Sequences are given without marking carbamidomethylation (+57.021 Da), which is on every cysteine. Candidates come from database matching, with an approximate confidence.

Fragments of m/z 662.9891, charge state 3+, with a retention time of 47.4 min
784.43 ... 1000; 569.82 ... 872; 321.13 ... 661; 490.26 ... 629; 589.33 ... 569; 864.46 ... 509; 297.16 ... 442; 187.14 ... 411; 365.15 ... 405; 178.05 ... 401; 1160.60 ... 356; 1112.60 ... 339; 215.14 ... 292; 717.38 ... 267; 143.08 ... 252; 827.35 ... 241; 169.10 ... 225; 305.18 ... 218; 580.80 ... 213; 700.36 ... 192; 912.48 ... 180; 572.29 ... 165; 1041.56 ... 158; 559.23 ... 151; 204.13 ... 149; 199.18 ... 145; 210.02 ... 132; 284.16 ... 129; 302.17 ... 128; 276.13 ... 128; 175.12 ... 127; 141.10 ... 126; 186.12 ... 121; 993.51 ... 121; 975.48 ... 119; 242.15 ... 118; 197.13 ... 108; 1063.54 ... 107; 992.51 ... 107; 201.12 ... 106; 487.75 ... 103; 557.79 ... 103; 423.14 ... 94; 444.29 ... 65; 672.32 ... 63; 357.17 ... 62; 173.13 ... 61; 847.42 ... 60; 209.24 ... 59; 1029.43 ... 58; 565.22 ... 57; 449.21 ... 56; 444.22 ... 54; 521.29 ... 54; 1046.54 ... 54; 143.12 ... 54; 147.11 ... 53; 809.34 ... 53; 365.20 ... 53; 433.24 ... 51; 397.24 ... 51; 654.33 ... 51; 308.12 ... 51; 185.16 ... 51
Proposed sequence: AAVDSGYYPAQFQVGQTGK
Probability: 99%
PTMs: none; Precursor mass error: -1.4 ppm; Bond coverage: 15 of 18; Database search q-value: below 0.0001; Source protein: Electron transfer flavoprotein alpha subunit (RAM_08405, A0A9R0NT91); Residues: 234-252; Order not fixed by the main ion series: G6-Y8
Ion assignments: 143.08 (b2), 147.11 (y1), 186.12 (y2-H2O), 204.13 (y2), 242.15 (b3), 297.16 (PAQ internal), 305.18 (y3), 308.12 (SGY internal), 357.17 (b4), 433.24 (y4), 444.22 (b5), 487.75 (y9-H2O(2+)), 490.26 (y5), 572.29 (y11-NH3(2+)), 580.80 (y11(2+)), 589.33 (y6), 700.36 (y7-NH3), 717.38 (y7), 809.34 (b8-H2O), 827.35 (b8), 847.42 (y8-NH3), 864.46 (y8), 975.48 (y9-NH3), 992.51 (y9), 993.51 (y9 M+1), 1046.54 (y10-NH3), 1063.54 (y10), 1160.60 (y11)
Likely co-fragmented peptide: TISLQPQDGLVR, 2+, precursor 663.87. Ions: 175.12 (y1), 215.14 (b2), 302.17 (b3), 444.29 (y4), 784.43 (y7), 912.48 (y8), 1112.60 (y10)

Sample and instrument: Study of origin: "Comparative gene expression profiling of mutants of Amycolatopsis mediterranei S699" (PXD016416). The origin of the sample is Amycolatopsis mediterranei S699. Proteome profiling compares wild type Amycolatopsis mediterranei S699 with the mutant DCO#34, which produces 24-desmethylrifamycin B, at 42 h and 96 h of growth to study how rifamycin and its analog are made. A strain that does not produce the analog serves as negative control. Recorded for this sample: material: cells. enzyme=trypsin. Spectrometer: Q Exactive.